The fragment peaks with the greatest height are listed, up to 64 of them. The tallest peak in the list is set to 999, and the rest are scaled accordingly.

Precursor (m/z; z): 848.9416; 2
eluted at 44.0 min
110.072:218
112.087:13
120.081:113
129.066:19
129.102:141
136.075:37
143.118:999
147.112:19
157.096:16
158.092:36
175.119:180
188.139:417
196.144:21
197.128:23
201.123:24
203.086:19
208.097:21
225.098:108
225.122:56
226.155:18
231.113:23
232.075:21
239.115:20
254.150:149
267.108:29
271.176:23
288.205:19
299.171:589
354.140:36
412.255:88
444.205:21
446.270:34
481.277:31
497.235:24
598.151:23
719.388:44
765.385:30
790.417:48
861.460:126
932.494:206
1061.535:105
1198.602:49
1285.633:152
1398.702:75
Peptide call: (cam)-LQISHEAAAC(cam)ITGLR
Chance of being right: 0.75
Peak identities: 110.072 = immonium H, 112.087 = immonium R-NH3, 143.118 = a1, 158.092 = y1-NH3, 175.119 = y1, 201.123 = int. IS, 225.098 = int. SH, 232.075 = int. AC(cam), 239.115 = int. HE-CO, 267.108 = int. HE, 271.176 = a2, 288.205 = y2, 299.171 = b2, 354.140 = int. SHE, 412.255 = b3, 446.270 = y4, 481.277 = b4-H2O, 719.388 = y6, 765.385 = b6, 790.417 = y7, 861.460 = y8, 932.494 = y9, 1061.535 = y10, 1198.602 = y11, 1285.633 = y12, 1398.702 = y13

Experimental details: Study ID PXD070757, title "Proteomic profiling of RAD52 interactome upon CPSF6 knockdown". The material is from Homo sapiens. Conditions of this sample: strain: HEK293T; material: cells; genotype: control shRNA; treatment: RAD52-FLAG bait; extract: anti-FLAG immunoprecipitation. Protease: trypsin. Instrument and fragmentation method: Q Exactive, HCD.